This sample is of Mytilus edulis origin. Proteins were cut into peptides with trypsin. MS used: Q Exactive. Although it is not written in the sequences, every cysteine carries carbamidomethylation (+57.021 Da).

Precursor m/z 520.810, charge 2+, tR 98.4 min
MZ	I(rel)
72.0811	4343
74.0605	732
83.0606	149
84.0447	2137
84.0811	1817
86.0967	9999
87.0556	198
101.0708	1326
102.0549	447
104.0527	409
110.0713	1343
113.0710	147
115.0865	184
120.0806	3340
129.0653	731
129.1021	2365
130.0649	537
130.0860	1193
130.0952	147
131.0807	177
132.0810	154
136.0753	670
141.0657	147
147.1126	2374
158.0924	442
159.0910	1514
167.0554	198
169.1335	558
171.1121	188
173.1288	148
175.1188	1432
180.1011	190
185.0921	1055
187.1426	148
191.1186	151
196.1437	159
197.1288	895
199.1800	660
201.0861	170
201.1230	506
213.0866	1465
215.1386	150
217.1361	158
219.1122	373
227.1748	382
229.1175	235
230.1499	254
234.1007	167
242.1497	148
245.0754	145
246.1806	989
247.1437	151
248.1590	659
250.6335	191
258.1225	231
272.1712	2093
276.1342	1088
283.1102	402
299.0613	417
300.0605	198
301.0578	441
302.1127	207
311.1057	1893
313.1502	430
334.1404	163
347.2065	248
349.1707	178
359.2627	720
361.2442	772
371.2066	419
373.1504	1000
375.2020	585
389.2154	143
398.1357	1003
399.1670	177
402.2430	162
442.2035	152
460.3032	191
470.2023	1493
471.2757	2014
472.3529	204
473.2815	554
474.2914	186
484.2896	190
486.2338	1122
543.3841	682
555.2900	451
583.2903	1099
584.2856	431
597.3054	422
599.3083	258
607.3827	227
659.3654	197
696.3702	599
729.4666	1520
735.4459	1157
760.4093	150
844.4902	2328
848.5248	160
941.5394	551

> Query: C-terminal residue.
Lysine, i.e. K.

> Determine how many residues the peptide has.
The peptide is 9 residues long.

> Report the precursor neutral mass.
Neutral mass: 1039.605 Da; formula: (m/z − 1.00728) × 2.

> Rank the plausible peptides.
VPDWAIIVK - 99%

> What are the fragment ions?
72.08 imm. V, 84.08 imm. K-NH3, 86.10 imm. L/I, 129.10 y_1-H2O, 130.09 y_1-NH3, 147.11 y_1, 159.09 imm. W, 169.13 a_2, 197.13 b_2, 246.18 y_2, 359.26 y_3, 371.21 internal-WAI, 373.15 internal-DWA, 399.17 internal-PDW, 470.20 internal-PDWA, 471.28 y_8++, 472.35 y_4, 484.29 internal-WAII, 486.23 internal-DWAI, 543.38 y_5, 583.29 internal-PDWAI, 696.37 internal-PDWAII, 729.47 y_6, 844.49 y_7, 941.54 y_8

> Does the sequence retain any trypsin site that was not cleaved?
None present.

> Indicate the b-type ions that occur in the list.
b2.

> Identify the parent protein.
Small ribosomal subunit protein eS19 (MEDL_41839, A0A8S3T4R2), residues 71 to 79.